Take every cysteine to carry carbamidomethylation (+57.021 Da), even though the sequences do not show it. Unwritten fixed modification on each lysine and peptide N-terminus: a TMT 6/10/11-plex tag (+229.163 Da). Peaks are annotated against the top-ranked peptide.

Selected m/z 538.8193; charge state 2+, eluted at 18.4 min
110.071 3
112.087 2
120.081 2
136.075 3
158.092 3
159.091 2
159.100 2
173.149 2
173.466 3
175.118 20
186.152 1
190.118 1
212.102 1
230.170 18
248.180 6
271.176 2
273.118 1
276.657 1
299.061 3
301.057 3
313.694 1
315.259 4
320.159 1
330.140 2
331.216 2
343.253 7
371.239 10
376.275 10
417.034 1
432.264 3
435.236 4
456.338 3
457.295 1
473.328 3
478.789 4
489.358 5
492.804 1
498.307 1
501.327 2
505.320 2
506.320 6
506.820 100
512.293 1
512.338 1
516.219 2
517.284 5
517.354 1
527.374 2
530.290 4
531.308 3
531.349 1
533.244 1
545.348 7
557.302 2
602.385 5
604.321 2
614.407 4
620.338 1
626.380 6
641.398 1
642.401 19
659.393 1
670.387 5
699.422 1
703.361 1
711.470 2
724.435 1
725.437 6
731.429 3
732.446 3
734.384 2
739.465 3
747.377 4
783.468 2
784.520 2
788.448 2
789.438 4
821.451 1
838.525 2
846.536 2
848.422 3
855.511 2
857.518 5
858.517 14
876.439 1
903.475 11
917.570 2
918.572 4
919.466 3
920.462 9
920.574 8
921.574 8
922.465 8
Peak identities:
  175.118 y(1) +R
  435.236 y(3) +M[+15.9949]I
  734.384 y(6) +IAD
  343.253 b(1) +I
  456.338 b(2) +I
  527.374 b(3) +A
  642.401 b(4) +D
  789.438 b(5) +M[+15.9949]
  158.092 y(1)-NH3
  271.176 y(2)-NH3
  371.239 y(3)-CH4SO
  557.302 y(5)-CH4SO
  670.387 y(6)-CH4SO
  725.437 b(5)-CH4SO
  838.525 b(6)-CH4SO
  315.259 a(1)
  614.407 a(4)
  506.820 p-CH4SO(2+)
  112.087 immonium R-NH3
  230.170 whole tag
Candidate: IIADM[+15.9949]IR
Confidence: 99%
Could also be: nothing close
Formula: C44[13C]4H86N11[15N]O13S; Error: -2.1 ppm; Bonds covered: 6 of 6; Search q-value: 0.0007; Protein match: Uncharacterized protein (CTHT_0035080, G0S6P1); Position in protein: 90-96; Organism: Chaetomium thermophilum; Residues whose order the peaks leave open: none
Probably co-isolated: TTIWGDR [z=2] - b(2) 432.264, y(4) 533.244, b(3) 545.348, b(4) 731.429, y(6) 747.377, b(5) 788.448, b(6) 903.475

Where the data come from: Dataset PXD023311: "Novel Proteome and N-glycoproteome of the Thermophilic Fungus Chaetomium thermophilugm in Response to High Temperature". The sample analysed here came from Thermochaetoides thermophila. Recorded for this sample: strain: CGMCC 3.17990; material: mycelium; medium: CCM medium; time: 3 days growth; temperature: 30, 50 and 55 °C mixed in one TMT set; fraction: 9. Protease used: trypsin. How were the spectra acquired? On Q Exactive Plus, using HCD.